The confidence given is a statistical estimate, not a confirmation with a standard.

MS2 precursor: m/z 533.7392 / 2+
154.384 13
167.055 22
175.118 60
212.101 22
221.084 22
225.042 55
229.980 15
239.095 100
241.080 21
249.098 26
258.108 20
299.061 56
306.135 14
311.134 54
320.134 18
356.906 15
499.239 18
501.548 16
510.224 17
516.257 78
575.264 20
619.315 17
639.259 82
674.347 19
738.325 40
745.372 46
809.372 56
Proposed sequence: EQAVEM(ox)SEK
Assignment confidence: very high, 99%
Calculated mass: 1065.4648 Da
Precursor error: -0.9 ppm
Share of listed intensity explained: 40%
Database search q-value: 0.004
Neutral mass: 1065.464 Da
Peak labels:
154.384 13 ?
167.055 22 ?
175.118 60 ?
212.101 22 ?
221.084 22 ?
225.042 55 ?
229.980 15 ?
239.095 100 ?
241.080 21 b2-NH3
249.098 26 ?
258.108 20 b2
299.061 56 ?
306.135 14 ?
311.134 54 b3-H2O
320.134 18 y5++
356.906 15 ?
499.239 18 ?
501.548 16 ?
510.224 17 y4
516.257 78 ?
575.264 20 y5-CH4SO
619.315 17 ?
639.259 82 y5
674.347 19 ?
738.325 40 y6
745.372 46 y7-CH4SO
809.372 56 y7

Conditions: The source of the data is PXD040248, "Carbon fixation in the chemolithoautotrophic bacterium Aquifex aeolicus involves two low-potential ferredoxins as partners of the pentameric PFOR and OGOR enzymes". The sample analysed here came from Aquifex aeolicus. Recorded for this sample: strain: VF5; material: cells; medium: SME mineral medium with thiosulfate under H2/CO2; time: late exponential phase; extract: total protein extract (5% SDS), S-Trap digestion. Digestion: trypsin. Precursors were fragmented using HCD; instrument: Q Exactive.